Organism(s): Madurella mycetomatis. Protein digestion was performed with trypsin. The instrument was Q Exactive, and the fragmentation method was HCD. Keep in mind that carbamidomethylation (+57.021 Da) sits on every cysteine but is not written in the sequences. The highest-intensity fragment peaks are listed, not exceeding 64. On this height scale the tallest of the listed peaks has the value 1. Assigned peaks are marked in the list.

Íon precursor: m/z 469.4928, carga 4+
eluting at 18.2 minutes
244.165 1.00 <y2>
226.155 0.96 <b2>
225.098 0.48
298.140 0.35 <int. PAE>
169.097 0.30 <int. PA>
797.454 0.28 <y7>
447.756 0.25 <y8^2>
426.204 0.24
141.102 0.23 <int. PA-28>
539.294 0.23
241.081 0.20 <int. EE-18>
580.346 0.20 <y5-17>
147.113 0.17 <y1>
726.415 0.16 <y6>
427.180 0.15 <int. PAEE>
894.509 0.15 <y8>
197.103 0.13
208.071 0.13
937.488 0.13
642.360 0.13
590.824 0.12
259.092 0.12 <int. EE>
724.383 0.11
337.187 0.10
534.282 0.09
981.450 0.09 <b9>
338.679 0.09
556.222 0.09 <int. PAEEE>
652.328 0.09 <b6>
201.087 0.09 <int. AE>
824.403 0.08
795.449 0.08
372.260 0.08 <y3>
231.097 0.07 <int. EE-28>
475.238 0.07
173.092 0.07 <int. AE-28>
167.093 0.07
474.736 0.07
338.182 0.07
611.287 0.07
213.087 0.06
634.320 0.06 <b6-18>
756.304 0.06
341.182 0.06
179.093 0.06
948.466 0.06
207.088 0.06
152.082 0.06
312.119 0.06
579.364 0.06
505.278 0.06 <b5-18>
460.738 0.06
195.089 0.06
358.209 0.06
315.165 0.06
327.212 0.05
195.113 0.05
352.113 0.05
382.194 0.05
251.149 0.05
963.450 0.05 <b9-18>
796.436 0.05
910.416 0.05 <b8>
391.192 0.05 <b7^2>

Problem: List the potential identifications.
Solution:
1. PKPAEEEEAPAEQPKPK: 99%